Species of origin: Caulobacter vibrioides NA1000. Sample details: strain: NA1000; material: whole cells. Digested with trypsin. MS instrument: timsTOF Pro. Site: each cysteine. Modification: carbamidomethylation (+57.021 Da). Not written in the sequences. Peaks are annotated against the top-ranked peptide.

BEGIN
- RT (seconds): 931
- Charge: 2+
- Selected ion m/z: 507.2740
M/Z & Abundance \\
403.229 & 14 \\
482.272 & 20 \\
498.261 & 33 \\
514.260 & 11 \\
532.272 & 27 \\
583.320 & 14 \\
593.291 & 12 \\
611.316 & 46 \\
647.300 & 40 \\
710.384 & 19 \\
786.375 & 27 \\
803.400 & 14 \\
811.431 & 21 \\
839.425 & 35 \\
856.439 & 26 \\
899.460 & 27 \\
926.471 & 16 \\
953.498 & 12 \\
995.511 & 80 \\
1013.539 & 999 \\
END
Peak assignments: 403.229 y3, 532.272 y4, 647.300 y5, 803.400 y6, 482.272 b4, 611.316 b5, 710.384 b6, 839.425 b7, 514.260 y4-H2O, 786.375 y6-NH3, 899.460 y7-NH3, 583.320 a5, 811.431 a7, 1013.539 precursor
Match: PLRDEVER
Reliability: confident
Modified residues: none; Theoretical neutral mass: 1012.5302 Da; Matched intensity: 88%; Bonds covered: 6 of 7; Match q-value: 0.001; Taxon: Caulobacter vibrioides; Observed mass: 1012.533 Da